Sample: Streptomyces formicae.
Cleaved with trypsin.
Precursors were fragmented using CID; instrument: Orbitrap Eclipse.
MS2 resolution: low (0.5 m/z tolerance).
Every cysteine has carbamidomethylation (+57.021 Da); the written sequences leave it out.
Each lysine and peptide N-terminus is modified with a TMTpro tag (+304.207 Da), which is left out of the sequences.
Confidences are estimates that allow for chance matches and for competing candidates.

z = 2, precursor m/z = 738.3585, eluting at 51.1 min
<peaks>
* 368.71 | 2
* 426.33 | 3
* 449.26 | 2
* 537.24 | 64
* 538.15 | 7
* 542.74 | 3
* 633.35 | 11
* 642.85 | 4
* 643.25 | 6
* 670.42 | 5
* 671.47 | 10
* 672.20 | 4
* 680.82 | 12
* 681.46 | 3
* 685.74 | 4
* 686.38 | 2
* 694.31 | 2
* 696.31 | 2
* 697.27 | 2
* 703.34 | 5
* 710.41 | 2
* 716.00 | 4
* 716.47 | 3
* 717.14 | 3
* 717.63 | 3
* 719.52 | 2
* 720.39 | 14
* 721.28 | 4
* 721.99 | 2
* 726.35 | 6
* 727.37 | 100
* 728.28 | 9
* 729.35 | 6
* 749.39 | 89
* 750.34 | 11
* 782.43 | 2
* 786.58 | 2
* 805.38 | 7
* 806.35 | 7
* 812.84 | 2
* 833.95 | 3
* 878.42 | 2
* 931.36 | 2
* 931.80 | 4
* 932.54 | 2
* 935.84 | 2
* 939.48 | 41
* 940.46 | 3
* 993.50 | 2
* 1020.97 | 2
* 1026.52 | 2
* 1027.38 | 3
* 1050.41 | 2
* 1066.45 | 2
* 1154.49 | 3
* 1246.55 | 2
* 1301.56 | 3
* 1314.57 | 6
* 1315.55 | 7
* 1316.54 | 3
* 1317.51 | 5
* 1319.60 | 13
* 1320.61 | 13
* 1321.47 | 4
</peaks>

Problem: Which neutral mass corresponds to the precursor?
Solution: The m/z less the proton mass (1.00728), all multiplied by 2, is 1474.702 Da.

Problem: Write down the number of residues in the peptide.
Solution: The peptide is 11 residues long.

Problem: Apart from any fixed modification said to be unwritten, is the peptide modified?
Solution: No modification to report.

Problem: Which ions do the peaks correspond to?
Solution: 537.24 is y5 | 749.39 is y7 +PD | 1027.38 is y9 +YD | 449.26 is b2 +GS | 727.37 is b4 +YD | 939.48 is b6 +PD | 1026.52 is b7 +S | 1154.49 is b9 +GA | 1301.56 is b10 +F | 806.35 is b5-H2O | 538.15 is y5 M+1 | 728.28 is b4 M+1 | 750.34 is y7 M+1 | 940.46 is b6 M+1

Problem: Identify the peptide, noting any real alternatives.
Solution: GSYDPDSGAFR
Conf.: 99%

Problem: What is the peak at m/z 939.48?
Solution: What appears at m/z 939.48 is b6, namely the first 6 residues (GSYDPD), charge 1+.

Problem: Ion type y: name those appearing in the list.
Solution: y5, y7 and y9.

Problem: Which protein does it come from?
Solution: Htaa domain-containing protein (KY5_2269c, A0A291Q726), residues 86 to 96.

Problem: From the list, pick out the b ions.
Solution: b2, b4, b6, b7, b9 and b10.